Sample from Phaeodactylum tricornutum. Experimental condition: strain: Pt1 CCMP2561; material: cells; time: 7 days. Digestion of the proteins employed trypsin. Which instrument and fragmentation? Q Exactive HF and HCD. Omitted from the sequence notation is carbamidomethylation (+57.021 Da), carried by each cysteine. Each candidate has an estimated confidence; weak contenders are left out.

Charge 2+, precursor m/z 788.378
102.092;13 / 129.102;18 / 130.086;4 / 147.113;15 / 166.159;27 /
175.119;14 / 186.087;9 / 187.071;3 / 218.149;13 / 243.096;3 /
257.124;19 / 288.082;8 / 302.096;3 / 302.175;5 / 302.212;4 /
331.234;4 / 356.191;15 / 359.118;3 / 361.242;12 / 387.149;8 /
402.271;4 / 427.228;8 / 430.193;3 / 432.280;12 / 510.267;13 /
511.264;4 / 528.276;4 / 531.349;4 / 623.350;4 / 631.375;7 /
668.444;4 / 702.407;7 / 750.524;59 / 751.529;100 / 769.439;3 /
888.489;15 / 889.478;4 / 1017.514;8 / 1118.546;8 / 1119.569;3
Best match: VGDDATEGEASAAALAK
Probability: 0.99
Other candidates: nothing close
Mods: none | Calculated monoisotopic mass: 1574.7424 Da | Share of listed intensity explained: 25% | Source protein: Uncharacterized protein (PHATRDRAFT_43207, B7FQZ8) | Protein positions: 654-670
Fragment annotation:
- a2, 129.102
- y10, 888.489
- y1, 147.113
- y2, 218.149
- y11, 1017.514
- b4, 387.149
- int GDD, 288.082
- y8, 702.407
- y7, 631.375
- y1-NH3, 130.086
- y3, 331.234
- y4, 402.271
- int GDDA, 359.118
- int DDA, 302.096